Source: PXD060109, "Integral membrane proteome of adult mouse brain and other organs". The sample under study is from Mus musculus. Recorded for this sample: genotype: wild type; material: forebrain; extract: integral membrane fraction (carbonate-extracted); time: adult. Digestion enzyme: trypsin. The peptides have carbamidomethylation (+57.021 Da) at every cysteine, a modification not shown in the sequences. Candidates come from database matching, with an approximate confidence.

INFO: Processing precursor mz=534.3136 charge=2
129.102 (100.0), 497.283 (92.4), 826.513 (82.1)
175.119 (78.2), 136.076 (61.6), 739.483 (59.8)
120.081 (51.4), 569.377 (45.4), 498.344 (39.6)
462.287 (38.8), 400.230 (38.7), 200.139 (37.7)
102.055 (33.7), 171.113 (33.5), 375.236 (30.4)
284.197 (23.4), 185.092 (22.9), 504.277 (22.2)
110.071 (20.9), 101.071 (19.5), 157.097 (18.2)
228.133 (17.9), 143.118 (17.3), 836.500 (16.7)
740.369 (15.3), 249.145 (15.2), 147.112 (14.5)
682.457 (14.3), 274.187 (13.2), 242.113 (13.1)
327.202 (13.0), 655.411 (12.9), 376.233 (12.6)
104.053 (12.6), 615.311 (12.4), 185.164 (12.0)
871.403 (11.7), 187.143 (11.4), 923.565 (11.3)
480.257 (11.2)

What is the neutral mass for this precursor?
1066.613 Da, from (m/z − 1.00728) × 2.

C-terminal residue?
Arginine, symbol R.

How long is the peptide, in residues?
It has 11 residues.

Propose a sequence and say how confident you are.
1. GSPSGLAPILR (prob. 99%)

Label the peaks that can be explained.
175.12 → y1
242.11 → b3
462.29 → y9(2+)
498.34 → y4
569.38 → y5
682.46 → y6
739.48 → y7
826.51 → y8
923.57 → y9